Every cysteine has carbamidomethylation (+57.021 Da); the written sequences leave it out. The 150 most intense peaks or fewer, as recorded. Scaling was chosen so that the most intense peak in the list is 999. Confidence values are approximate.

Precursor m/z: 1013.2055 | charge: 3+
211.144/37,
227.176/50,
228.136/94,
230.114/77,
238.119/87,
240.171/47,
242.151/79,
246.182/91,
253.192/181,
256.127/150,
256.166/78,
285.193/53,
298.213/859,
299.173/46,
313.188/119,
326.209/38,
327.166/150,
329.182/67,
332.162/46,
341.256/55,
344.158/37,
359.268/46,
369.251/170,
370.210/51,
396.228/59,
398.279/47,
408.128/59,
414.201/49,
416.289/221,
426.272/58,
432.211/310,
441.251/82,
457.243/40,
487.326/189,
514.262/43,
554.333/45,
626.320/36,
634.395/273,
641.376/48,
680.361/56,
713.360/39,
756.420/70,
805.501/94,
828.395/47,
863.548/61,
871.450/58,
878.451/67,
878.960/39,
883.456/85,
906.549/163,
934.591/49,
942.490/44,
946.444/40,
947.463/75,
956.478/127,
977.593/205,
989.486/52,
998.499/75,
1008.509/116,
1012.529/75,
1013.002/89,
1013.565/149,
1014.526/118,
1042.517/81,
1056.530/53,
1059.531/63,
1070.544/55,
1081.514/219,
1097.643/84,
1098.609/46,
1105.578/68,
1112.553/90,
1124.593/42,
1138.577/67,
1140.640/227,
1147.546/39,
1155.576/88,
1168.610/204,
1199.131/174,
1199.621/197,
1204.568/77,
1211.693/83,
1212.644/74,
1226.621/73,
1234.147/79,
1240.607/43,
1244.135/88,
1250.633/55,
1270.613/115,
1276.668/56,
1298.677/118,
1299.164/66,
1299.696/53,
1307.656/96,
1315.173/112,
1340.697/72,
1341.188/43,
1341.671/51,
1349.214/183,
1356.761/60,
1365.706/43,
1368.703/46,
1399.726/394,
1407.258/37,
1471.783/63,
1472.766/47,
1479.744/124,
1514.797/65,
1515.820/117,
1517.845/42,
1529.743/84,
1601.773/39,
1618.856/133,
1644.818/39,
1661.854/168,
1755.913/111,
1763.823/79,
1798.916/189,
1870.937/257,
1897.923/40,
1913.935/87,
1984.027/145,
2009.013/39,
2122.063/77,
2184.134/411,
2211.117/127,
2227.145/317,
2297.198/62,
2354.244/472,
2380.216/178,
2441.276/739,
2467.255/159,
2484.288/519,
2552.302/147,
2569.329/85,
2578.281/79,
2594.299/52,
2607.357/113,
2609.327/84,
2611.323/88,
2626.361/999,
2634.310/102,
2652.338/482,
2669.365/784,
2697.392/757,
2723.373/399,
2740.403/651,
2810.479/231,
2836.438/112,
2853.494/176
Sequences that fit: no reliable match

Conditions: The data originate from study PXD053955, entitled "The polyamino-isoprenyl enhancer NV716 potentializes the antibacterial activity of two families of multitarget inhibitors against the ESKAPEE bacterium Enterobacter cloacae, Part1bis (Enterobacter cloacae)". Sample species: Enterobacter cloacae. Recorded for this sample: strain: ATCC 23355; material: cell lysate; extract: streptavidin enrichment of click-labelled proteins. Protein cleavage by trypsin. Spectra from Q Exactive Plus. Where isotope peaks gave a fragment's charge, it was converted to its singly charged m/z.